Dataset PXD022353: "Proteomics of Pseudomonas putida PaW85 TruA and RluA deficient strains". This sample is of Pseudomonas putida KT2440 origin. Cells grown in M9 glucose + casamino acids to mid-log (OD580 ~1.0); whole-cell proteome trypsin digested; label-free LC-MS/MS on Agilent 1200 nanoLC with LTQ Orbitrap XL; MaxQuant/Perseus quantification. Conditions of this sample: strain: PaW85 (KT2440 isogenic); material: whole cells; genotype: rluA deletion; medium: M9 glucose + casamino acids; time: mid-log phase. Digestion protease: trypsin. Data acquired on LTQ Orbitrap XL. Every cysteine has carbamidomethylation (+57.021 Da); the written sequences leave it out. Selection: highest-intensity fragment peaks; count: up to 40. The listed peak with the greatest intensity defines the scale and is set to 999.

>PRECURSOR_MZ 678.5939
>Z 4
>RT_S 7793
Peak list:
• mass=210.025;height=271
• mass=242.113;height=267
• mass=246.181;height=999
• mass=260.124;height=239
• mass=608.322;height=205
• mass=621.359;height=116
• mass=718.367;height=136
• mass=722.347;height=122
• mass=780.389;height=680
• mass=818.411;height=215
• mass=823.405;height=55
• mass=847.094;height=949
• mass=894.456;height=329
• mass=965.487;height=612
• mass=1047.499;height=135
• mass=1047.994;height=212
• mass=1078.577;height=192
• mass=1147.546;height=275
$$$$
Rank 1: TASLWSNHAERDKHIASADFLDVK
Est. probability: 90%
Runners-up: n/a
Molecular formula: C119H183N35O38; Mass error: +0.1 ppm; Explained intensity: 79%; Neutral mass: 2710.346 Da; Order taken from the database: T1-A2, S6-K13, S17-D19, F20-D22, V23-K24
Assignments: 246.181 y2, 847.094 y22+++, 780.389 y20+++, 965.487 y9, 894.456 y8, 242.113 b3-H2O, 260.124 b3, 608.322 y11++, 1078.577 y10, 718.367 y19+++, 621.359 y5